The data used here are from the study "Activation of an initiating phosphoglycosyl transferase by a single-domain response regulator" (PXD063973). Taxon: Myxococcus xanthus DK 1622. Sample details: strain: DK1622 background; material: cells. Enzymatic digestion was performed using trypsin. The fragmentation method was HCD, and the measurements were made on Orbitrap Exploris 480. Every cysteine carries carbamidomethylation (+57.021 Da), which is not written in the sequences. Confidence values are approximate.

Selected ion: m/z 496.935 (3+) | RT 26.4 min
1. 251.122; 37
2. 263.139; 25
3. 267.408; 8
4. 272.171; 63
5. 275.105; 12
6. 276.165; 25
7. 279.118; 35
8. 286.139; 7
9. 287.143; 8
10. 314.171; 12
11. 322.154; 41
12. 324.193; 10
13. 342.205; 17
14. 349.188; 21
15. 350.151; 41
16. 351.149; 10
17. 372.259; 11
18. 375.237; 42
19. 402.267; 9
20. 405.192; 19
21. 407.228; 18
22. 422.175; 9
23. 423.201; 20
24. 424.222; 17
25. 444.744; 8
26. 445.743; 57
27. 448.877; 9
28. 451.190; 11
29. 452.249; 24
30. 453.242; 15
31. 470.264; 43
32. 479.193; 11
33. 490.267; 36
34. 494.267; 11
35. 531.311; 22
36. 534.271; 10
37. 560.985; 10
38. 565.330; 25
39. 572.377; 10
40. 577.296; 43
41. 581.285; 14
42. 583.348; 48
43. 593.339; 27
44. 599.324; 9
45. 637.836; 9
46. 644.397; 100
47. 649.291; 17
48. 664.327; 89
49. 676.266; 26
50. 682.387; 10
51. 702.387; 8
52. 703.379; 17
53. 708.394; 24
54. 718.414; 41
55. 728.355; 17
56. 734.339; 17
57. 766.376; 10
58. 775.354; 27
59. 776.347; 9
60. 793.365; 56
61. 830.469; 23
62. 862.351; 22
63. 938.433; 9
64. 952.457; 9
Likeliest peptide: QIVEILESSDVTR
Assignment confidence: 99%
Modifications: none
Bond coverage: 8 of 12
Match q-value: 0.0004
Marked peaks:
m/z 664.327: y6
m/z 793.365: y7
m/z 583.348: b5
m/z 470.264: b4
m/z 577.296: y5
m/z 375.237: y3
m/z 490.267: y4
m/z 775.354: y7-H2O
m/z 276.165: y2
m/z 565.330: b5-H2O
m/z 452.249: b4-H2O
m/z 342.205: internal IVE
m/z 453.242: b4-NH3
m/z 324.193: b3-NH3
m/z 776.347: y7-NH3